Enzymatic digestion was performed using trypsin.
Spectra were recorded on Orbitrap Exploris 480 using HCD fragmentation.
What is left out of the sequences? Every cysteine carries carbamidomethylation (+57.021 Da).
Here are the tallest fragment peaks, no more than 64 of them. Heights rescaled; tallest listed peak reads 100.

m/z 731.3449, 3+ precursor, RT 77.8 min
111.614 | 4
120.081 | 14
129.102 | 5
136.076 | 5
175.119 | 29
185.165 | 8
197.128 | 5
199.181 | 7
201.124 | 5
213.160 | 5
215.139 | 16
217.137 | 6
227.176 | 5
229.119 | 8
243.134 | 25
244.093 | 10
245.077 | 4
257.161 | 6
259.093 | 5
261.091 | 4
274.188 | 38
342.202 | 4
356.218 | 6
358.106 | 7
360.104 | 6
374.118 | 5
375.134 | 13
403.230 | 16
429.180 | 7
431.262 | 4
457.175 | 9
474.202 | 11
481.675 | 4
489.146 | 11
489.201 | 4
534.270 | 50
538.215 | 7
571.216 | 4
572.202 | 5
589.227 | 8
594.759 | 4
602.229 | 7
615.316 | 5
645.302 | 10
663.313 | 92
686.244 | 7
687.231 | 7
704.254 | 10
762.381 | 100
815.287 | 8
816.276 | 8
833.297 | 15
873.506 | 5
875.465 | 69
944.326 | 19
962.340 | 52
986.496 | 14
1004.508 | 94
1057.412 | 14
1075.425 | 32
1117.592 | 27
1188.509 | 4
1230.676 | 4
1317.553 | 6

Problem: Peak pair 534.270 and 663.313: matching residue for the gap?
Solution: gap=129.043; residue=glutamate (E); residue mass=129.043

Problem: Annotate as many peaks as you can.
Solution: y1 = 175.119, y2 = 274.188, y3 = 403.230, y4 = 534.270, y5 = 663.313, y6 = 762.381, y7 = 875.465, y8 = 1004.508, y9 = 1117.592, y10 = 1230.676, b2 = 244.093, b3 = 375.134, b4 = 474.202, b5 = 589.227, b6 = 704.254, b7 = 833.297, b8 = 962.340, b9 = 1075.425, b10 = 1188.509, b11 = 1317.553, y2-NH3 = 257.161, y5-H2O = 645.302, y8-H2O = 986.496, b3-NH3 = 358.106, b4-NH3 = 457.175, b5-H2O = 571.216, b5-NH3 = 572.202, b6-H2O = 686.244, b6-NH3 = 687.231, b7-H2O = 815.287, b7-NH3 = 816.276, b8-H2O = 944.326, b9-H2O = 1057.412, internal LV-CO = 185.165, internal LI-CO = 199.181, internal VE-CO = 201.124, internal LV = 213.160, internal EL-CO = 215.139, internal LI = 227.176, internal VE = 229.119, internal EL = 243.134, internal DE = 245.077, internal EE = 259.093, internal EM = 261.091, internal ELV = 342.202, internal ELI = 356.218, internal DDE = 360.104, internal DEE = 374.118, internal DDEE = 489.146, internal VEME = 489.201

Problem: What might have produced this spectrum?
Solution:
* QDMVDDEELIELVEMEVR - very strong

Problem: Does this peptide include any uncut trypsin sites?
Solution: No missed sites.

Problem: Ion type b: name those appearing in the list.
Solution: b2, b3, b4, b5, b6, b7, b8, b9, b10 and b11.

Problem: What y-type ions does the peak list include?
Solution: y1, y2, y3, y4, y5, y6, y7, y8, y9 and y10.

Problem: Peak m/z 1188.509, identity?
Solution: m/z 1188.509 represents b10, namely the first 10 residues (QDMVDDEELI), charge 1+.